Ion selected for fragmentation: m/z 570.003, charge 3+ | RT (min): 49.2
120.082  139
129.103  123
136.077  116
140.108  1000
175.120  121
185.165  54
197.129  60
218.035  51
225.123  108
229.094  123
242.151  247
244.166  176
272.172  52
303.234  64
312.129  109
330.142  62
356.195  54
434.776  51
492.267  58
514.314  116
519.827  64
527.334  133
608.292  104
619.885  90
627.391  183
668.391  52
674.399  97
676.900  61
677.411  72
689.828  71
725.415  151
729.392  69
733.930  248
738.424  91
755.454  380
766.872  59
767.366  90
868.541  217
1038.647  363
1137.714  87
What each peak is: 129.103 y1-H2O, 225.123 b2-NH3, 229.094 NN internal, 242.151 b2, 244.166 y2, 312.129 NNT-H2O internal, 330.142 NNT internal, 356.195 b3, 434.776 y7 2+, 514.314 y4, 519.827 y9 2+, 619.885 y11 2+, 627.391 y5, 668.391 y12-NH3 2+, 676.900 y12 2+, 725.415 y13-NH3 2+, 733.930 y13 2+, 738.424 y6-NH3, 755.454 y6, 868.541 y7, 1038.647 y9, 1137.714 y10
Putative IDs:
1) GK(prop)NNTVGLIQLNRPK (90%)
Mods: propionylation on K2
Molecular formula: C74H130N24O22
Share of listed intensity explained: 57%
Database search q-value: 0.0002
Stretches of unproven order: G1-K2, G7-L8, N12-R13, P14-K15

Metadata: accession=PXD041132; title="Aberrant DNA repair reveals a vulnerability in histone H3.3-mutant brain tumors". The sample was taken from Homo sapiens. Recorded for this sample: strain: U2OS; material: cells (histone gel bands from total extract). Cleaved with trypsin. Instrument and fragmentation method: Q Exactive HF, HCD.